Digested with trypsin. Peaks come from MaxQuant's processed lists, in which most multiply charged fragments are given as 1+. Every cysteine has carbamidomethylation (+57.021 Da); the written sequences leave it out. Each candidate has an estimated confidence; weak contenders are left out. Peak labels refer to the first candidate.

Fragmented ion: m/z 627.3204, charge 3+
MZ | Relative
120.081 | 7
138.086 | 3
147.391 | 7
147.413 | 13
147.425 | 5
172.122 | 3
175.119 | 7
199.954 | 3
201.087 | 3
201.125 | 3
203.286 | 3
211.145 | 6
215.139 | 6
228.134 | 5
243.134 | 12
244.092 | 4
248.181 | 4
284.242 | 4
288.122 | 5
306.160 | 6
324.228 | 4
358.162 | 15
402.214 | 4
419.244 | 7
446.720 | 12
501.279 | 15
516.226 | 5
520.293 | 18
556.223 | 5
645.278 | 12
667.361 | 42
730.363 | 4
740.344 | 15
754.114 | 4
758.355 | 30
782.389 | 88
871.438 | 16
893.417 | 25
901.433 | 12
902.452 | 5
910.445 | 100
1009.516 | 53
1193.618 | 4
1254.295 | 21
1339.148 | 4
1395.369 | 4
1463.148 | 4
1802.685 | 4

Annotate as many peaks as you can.
910.445 → y(7)
782.389 → y(6)
1009.516 → y(8)
667.361 → y(5)
758.355 → b(7)
893.417 → y(7)-NH3
520.293 → y(4)
871.438 → b(8)
358.162 → b(3)
740.344 → b(7)-H2O
446.720 → y(7)-H2O²⁺
243.134 → b(2)
175.119 → y(1)
419.244 → y(3)
120.081 → Imm-F
306.160 → y(2)
215.139 → a(2)
288.122 → SEA internal
228.134 → VQ internal
244.092 → QD internal
402.214 → y(3)-NH3
730.363 → a(7)
201.125 → LS internal
201.087 → EA internal

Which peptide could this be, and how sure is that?
LEDLSEAIVQDFTLMR, confident, 99%

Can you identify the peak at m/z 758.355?
m/z 758.355 is identified as b(7), representing the first 7 residues (LEDLSEA), charge 1+.

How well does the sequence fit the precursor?
-0.2 ppm, based on a calculated m/z of 627.3205.

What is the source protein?
Transmembrane emp24 domain-containing protein bai isoform X1 (LOC118275425, A0A9R0EUH0, Spodoptera frugiperda), residues 140 to 155 (shared; other genes: 1).